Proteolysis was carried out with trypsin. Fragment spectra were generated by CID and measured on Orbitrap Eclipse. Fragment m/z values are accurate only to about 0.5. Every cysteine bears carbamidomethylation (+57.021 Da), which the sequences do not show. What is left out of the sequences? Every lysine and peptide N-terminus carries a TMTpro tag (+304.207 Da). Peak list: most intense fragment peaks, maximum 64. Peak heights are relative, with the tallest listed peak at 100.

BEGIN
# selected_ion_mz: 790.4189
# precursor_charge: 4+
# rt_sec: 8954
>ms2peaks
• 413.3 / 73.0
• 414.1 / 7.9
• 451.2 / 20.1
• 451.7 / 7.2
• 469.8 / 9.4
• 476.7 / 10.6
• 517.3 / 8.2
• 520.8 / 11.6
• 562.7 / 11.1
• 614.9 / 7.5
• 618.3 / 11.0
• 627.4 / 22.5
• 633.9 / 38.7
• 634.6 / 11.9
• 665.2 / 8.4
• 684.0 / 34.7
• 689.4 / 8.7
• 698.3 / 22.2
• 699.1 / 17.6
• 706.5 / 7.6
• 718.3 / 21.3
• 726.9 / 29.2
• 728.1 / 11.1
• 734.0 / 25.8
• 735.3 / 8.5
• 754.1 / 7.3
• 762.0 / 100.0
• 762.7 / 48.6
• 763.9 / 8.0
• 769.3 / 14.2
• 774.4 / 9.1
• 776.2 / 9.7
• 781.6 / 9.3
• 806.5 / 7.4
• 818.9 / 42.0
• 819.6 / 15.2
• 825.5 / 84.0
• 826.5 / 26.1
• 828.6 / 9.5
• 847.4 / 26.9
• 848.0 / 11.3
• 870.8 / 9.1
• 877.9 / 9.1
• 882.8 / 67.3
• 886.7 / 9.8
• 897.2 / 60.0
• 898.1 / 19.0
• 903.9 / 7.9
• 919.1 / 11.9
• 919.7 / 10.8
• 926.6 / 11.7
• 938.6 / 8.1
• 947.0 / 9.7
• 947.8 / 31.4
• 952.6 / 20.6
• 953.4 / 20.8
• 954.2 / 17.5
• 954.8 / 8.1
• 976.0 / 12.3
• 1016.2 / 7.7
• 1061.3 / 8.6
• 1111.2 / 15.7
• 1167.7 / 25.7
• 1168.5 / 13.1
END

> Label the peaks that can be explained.
y1 +K	451.2
y4 +PNY	825.5
y4++	413.3
y5 +L	938.6
y5++	469.8
y8++ +EAD	627.4
y9++ +L	684.0
y11++ +GV	762.0
y14++ +GLA	882.8
y15++ +E	947.0
b6	952.6
b9++ +SNL	633.9
b13++	818.9
b14++ +G	847.4
b15++ +V	897.2
b19++	1111.2
b20++ +L	1167.7
b5-NH3	806.5
y4 iso1	826.5

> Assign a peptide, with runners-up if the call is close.
SACSLESNLEGLAGVLEADLPNYK
Probability: 0.99

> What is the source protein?
Nuclear cap-binding protein subunit 1 (Ncbp1, Q3UYV9), residues 42 to 65.

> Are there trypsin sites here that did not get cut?
No site was missed.